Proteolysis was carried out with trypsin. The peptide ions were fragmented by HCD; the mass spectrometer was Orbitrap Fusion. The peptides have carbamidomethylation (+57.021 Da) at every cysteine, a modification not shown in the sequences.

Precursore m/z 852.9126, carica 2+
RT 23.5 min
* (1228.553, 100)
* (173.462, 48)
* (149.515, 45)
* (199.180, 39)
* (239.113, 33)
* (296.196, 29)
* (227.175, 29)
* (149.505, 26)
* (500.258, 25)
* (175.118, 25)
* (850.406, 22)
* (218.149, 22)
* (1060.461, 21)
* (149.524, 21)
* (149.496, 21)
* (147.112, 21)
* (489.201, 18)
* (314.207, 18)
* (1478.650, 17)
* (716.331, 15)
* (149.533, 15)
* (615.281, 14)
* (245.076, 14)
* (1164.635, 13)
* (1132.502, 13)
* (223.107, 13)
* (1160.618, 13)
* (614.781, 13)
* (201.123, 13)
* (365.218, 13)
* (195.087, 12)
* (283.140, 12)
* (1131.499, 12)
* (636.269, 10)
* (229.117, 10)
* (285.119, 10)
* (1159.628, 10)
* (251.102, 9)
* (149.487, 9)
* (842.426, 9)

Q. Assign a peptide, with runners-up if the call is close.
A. LISYPANTESEPNNR (confident)

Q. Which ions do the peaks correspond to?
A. 175.118 = y1 | 199.180 = a2 | 201.123 = internal IS | 223.107 = internal SY-28 | 227.175 = b2 | 251.102 = internal SY | 283.140 = internal PAN | 296.196 = b3-18 | 314.207 = b3 | 500.258 = y4 | 614.781 = y11^2 | 615.281 = y11^2 isotope | 716.331 = y6 | 1060.461 = y9 | 1131.499 = y10 | 1132.502 = y10 isotope | 1228.553 = y11 | 1478.650 = y13

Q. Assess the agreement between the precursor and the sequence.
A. That is an error of -0.5 ppm, since the calculated m/z is 852.9130.

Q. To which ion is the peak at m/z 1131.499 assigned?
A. The m/z 1131.499 peak is y10, meaning the last 10 residues (ANTESEPNNR), charge 1+.

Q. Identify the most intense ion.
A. The signal at m/z 1228.553 corresponds to y11, namely the last 11 residues (PANTESEPNNR), charge 1+.